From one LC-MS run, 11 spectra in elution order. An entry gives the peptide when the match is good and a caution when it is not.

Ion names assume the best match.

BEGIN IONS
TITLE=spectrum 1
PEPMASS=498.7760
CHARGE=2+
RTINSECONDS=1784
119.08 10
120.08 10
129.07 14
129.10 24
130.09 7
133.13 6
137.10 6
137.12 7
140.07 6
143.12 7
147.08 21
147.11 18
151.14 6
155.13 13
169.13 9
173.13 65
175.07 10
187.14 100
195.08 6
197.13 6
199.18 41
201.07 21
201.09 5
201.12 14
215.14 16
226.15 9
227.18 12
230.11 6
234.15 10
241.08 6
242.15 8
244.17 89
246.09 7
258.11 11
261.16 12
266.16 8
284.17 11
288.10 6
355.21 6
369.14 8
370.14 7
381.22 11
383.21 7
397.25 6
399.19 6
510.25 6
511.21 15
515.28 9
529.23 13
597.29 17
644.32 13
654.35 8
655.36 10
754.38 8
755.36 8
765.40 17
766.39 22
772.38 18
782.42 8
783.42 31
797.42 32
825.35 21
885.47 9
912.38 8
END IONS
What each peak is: {"y1": 155.13, "y2": 284.17, "y3": 397.25, "y5": 654.35, "y6": 782.42, "b2": 215.14, "y1-H2O": 137.12, "y2-H2O": 266.16, "y6-NH3": 765.40, "b2-H2O": 197.13, "a2": 187.14}
Possible identities:
* TLQEQLEK(+8.01) (likely, 80%)

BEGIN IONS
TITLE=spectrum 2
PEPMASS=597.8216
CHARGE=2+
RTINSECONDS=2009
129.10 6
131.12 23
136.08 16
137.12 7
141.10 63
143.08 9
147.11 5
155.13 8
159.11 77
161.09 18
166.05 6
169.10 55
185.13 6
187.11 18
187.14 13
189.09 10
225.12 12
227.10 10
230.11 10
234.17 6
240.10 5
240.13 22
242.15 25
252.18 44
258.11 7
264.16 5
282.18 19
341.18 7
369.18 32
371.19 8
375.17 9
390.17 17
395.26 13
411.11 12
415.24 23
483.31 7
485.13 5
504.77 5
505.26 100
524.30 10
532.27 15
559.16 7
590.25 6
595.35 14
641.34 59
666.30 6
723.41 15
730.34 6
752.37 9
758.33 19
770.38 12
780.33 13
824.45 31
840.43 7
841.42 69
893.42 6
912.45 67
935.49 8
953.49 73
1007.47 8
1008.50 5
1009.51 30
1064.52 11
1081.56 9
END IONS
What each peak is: {"y1": 185.13, "y2": 282.18, "y3": 395.26, "y4": 524.30, "y5": 595.35, "y6": 723.41, "y7": 824.45, "y8": 953.49, "y9": 1081.56, "b2": 242.15, "b3": 371.19, "y8-H2O": 935.49, "y9-NH3": 1064.52, "y9-H2O^2": 532.27, "b2-NH3": 225.12}
Possible identities:
* IQETQAELPR(+10.01) (confident, 99%)
Source protein: DNA replication licensing factor MCM6 (MCM6, Q14566)

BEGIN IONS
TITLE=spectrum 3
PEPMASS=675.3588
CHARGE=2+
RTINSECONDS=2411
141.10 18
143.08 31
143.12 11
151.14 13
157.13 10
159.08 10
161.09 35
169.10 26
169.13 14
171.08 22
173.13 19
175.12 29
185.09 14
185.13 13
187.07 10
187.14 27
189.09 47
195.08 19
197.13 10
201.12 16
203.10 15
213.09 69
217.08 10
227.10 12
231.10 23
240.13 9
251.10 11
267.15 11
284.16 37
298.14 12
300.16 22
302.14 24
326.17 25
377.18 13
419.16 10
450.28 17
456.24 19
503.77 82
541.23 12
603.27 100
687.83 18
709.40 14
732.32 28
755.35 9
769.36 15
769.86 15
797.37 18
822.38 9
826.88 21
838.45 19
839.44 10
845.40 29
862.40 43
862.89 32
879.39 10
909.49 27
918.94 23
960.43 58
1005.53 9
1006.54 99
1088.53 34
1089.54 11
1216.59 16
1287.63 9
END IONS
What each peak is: {"y1": 151.14, "y6": 709.40, "y7": 838.45, "y8": 909.49, "y9": 1006.54, "y9^2": 503.77, "b2": 231.10, "b7": 769.36, "b2-H2O": 213.09, "b3-H2O": 326.17, "a2": 203.10, "PAE internal": 298.14, "PAEQD internal": 541.23}
Possible identities:
* ETLPAEQDLTTK(+4.03) (confident, 99%)
Source protein: Proteasome subunit alpha type-1 (PSMA1, P25786)

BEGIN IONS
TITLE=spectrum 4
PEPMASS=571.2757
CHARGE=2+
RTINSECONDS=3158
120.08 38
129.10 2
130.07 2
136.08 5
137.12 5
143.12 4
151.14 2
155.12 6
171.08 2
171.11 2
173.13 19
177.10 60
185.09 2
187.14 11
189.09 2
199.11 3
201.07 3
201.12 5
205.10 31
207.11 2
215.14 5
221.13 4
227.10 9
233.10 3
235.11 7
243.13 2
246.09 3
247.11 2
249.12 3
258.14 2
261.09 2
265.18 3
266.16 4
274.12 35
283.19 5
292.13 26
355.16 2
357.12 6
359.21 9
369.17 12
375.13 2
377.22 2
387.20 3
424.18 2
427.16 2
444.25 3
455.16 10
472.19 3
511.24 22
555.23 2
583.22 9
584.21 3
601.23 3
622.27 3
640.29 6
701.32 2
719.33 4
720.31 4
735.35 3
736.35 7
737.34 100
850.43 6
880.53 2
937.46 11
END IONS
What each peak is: {"y2": 283.19, "y3": 511.24, "y4": 640.29, "y5": 737.34, "y5^2": 369.17, "y6": 850.43, "y7": 937.46, "b2": 205.10, "b3": 292.13, "y1-H2O": 137.12, "y2-H2O": 265.18, "y2-NH3": 266.16, "y4-H2O": 622.27, "y5-H2O": 719.33, "y5-NH3": 720.31, "b3-H2O": 274.12, "b4-H2O": 387.20, "a2": 177.10, "SI-CO internal": 173.13, "PE-CO internal": 199.11, "SI internal": 201.12, "FS-CO internal": 207.11, "PE internal": 227.10, "FS internal": 235.11, "C[+125.0477]Q internal": 357.12, "PEC[+125.0477] internal": 455.16, "PEC[+125.0477]Q internal": 583.22, "imm. F": 120.08}
Possible identities:
* GFSIPEC[+125.0477]QK[+8.0142] (probable, 90%)
Source protein: Citrate synthase, mitochondrial (CS, O75390)

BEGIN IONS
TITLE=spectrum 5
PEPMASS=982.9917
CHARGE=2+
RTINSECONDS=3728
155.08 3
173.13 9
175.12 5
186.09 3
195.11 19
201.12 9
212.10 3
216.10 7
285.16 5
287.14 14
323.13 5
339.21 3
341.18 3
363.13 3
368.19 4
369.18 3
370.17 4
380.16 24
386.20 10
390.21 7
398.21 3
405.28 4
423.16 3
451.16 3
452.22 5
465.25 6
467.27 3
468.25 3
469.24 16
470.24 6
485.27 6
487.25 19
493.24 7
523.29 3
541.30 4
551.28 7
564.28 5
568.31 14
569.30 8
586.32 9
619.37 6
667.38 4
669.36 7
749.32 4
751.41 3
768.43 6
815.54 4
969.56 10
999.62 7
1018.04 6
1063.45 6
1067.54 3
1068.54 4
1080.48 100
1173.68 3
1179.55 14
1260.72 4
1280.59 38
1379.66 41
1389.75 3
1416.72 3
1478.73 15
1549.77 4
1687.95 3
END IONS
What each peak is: {"y1": 175.12, "y3": 390.21, "y6": 749.32, "y9": 1080.48, "y10": 1179.55, "y11": 1280.59, "y12": 1379.66, "y13": 1478.73, "y14": 1549.77, "b2": 201.12, "b5": 487.25, "b6": 586.32, "y9-NH3": 1063.45, "b5-H2O": 469.24, "b6-H2O": 568.31, "b7-H2O": 667.38, "b8-H2O": 768.43, "a2": 173.13, "NA internal": 186.09, "TN internal": 216.10, "NAV internal": 285.16, "TNA internal": 287.14, "VTNA internal": 386.20}
Possible identities:
* TVTNAVVTVPAYFN(-17.03)DSQR (likely, 70%)

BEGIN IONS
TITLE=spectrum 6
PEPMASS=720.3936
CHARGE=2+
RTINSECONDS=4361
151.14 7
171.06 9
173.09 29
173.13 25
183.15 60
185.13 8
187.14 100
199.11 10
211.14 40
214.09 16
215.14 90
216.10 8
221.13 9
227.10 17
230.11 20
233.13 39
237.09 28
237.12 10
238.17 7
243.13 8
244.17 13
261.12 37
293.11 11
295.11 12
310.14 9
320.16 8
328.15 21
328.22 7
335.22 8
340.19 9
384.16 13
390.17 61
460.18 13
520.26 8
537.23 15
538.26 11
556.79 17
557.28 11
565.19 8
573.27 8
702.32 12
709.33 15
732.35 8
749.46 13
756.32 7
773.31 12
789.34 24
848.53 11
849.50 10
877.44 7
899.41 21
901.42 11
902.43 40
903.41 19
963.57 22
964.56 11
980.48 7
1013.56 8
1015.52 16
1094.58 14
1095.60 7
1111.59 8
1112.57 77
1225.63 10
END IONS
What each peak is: {"y2": 244.17, "y4": 573.27, "y5": 702.32, "y6": 789.34, "y7": 902.43, "y8": 1015.52, "y9": 1112.57, "y9^2": 556.79, "y10": 1225.63, "b2": 215.14, "b3": 328.22, "b8-H2O": 849.50, "a2": 187.14}
Possible identities:
* TIIPLISQ[+0.9840]C[+125.0477]TPK (probable, 90%)
Source protein: Malate dehydrogenase, mitochondrial (MDH2, P40926)

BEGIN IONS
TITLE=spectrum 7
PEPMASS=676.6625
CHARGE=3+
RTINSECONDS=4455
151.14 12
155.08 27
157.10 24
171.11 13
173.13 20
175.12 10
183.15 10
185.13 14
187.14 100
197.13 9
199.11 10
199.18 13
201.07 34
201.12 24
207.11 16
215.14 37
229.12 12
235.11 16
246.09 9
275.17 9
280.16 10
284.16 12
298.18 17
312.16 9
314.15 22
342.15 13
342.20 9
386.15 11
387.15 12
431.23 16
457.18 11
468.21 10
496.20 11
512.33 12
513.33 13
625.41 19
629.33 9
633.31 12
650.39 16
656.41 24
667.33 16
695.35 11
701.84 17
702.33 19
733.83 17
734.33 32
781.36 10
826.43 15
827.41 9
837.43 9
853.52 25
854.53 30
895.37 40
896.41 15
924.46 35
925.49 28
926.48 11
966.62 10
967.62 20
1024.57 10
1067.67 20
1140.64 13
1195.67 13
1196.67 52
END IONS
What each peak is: {"y1": 185.13, "y5": 695.35, "y12^2": 733.83, "b2": 215.14, "y13-H2O^2": 781.36, "b2-H2O": 197.13, "b3-H2O": 284.16, "b4-H2O": 431.23, "a2": 187.14}
Possible identities:
* TISFIPPDGEFELM(+15.99)SYR(+10.01) (possible, 60%)

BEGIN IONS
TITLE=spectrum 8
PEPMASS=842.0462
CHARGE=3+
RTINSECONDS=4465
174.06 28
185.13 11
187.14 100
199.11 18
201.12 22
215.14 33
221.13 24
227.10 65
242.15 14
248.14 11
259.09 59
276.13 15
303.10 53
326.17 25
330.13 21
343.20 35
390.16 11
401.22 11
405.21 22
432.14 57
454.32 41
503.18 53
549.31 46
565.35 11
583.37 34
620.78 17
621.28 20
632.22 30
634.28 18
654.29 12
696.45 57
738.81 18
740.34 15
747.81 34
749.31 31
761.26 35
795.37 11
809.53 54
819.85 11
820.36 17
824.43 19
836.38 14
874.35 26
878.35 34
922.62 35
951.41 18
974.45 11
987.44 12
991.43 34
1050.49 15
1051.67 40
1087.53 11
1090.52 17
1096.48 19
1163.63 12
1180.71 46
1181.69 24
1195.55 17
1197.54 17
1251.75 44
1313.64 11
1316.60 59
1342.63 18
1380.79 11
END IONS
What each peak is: {"y1": 185.13, "y2": 242.15, "y3": 405.21, "y5": 634.28, "y6": 749.31, "y7": 878.35, "y8": 991.43, "y11": 1316.60, "a2": 221.13, "precursor-NH3^3": 836.38}
Possible identities:
* TFC[+125.0477]GTPEYLAPEVLEDNDYGR[+10.0083] (probable, 90%)

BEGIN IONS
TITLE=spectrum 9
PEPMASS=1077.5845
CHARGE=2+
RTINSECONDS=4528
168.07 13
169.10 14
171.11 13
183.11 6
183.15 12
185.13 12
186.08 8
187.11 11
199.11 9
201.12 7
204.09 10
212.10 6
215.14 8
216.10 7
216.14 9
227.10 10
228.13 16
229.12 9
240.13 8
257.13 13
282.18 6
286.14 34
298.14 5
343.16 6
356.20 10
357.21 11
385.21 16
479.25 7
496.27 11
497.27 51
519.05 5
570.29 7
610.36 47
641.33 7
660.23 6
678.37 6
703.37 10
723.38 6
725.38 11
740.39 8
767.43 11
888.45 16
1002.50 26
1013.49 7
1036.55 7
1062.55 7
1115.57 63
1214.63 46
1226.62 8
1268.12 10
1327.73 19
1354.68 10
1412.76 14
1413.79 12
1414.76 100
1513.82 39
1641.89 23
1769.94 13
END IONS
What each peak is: {"y1": 185.13, "y4": 497.27, "y5": 610.36, "y6": 725.38, "y7": 888.45, "y8": 1002.50, "y9": 1115.57, "y10": 1214.63, "y11": 1327.73, "y12": 1414.76, "y13": 1513.82, "y14": 1641.89, "y15": 1769.94, "b2": 171.11, "b3": 286.14, "b4": 385.21, "b6": 641.33, "b7": 740.39, "b7-NH3": 723.38, "b13-NH3": 1412.76, "a4": 357.21, "VS-H2O internal": 169.10, "SL-H2O internal": 183.11, "VS internal": 187.11, "PT internal": 199.11, "SL internal": 201.12, "TN internal": 216.10, "VQ internal": 228.13, "ID internal": 229.12, "QQ internal": 257.13, "DVQ internal": 343.16, "VQQ internal": 356.20}
Possible identities:
* GIDVQQVSLVINYDLPTNR(+10.01) (probable, 90%)

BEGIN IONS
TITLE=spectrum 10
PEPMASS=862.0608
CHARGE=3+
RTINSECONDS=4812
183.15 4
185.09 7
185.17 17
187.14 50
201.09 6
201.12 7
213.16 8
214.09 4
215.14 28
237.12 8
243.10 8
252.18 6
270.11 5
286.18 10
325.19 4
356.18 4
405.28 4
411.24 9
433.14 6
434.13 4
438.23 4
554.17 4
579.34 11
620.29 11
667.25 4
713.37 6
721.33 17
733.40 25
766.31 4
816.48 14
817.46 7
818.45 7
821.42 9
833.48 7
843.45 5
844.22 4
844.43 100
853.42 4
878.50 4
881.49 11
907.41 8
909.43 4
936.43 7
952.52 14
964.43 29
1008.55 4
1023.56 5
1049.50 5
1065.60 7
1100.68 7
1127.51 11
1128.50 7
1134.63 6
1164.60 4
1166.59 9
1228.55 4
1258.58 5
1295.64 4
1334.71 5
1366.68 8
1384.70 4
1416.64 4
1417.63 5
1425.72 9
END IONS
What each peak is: {"y5": 620.29, "y6": 721.33, "y7": 907.41, "y8": 964.43, "y9": 1127.51, "y10": 1228.55, "y12": 1416.64, "b2": 213.16, "b8-H2O": 1049.50, "a2": 185.17}
Possible identities:
* LVTSPC[+125.0477]C[+125.0477]IVTSTYGWTANMER at M+2 (probable, 90%)
Source protein: Heat shock protein HSP 90-alpha (HSP90AA1, P07900)

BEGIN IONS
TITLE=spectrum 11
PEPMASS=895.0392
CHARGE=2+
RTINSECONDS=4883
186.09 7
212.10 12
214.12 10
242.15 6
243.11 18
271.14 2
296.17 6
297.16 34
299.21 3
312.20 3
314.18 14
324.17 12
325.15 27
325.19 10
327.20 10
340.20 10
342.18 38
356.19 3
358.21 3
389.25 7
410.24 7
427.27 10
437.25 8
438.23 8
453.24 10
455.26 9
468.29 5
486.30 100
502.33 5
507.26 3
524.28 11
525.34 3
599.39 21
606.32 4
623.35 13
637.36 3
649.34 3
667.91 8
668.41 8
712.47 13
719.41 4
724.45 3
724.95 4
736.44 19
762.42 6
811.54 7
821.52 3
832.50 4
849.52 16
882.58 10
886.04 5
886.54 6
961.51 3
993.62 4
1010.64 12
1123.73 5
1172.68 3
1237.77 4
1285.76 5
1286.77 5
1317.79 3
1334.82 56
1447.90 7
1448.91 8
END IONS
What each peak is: {"y2": 389.25, "y3": 486.30, "y4": 599.39, "y5": 712.47, "y6": 811.54, "y7": 882.58, "y8": 1010.64, "y9": 1123.73, "y10": 1237.77, "y11": 1334.82, "y11^2": 667.91, "y12": 1447.90, "y12^2": 724.45, "b2": 186.09, "b3": 243.11, "b4": 342.18, "b5": 455.26, "y3-H2O": 468.29, "y8-NH3": 993.62, "y11-NH3": 1317.79, "b4-H2O": 324.17, "b4-NH3": 325.15, "b5-H2O": 437.25, "b5-NH3": 438.23, "b7-NH3": 649.34, "b8-NH3": 762.42, "b10-NH3": 961.51, "b12-H2O": 1172.68, "b13-H2O": 1285.76, "a4": 314.18, "a5": 427.27, "precursor-H2O^2": 886.04, "precursor-NH3^2": 886.54, "PN internal": 212.10, "GGV internal": 214.12, "IQ internal": 242.15, "PK(+114.04)-CO internal": 312.20, "LPN internal": 325.19, "GGVL internal": 327.20, "PK(+114.04) internal": 340.20, "NIQ internal": 356.19, "PNIQA internal": 524.28, "PNIQAV internal": 623.35, "y11^2 M+1": 668.41, "y12^2 M+1": 724.95, "b13-H2O M+1": 1286.77, "y12 M+1": 1448.91}
Possible identities:
* QGGVLPNIQAVLLPK(+114.04)K (confident, 98%)

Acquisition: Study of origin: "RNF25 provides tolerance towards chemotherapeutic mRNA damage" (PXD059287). Derived from Homo sapiens. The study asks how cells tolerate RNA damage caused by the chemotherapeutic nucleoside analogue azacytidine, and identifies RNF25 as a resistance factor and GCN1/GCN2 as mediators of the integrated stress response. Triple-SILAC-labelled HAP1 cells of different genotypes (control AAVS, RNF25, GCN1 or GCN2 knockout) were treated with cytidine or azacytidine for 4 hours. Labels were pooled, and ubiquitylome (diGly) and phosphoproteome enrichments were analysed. Conditions of this sample: strain: HAP1; material: cells; dose: 5 µM; time: 4 hours; extract: diGly (ubiquitin remnant) peptide enrichment. Enzyme: trypsin. Peptides were fragmented with HCD and the spectra were recorded on Q Exactive Plus.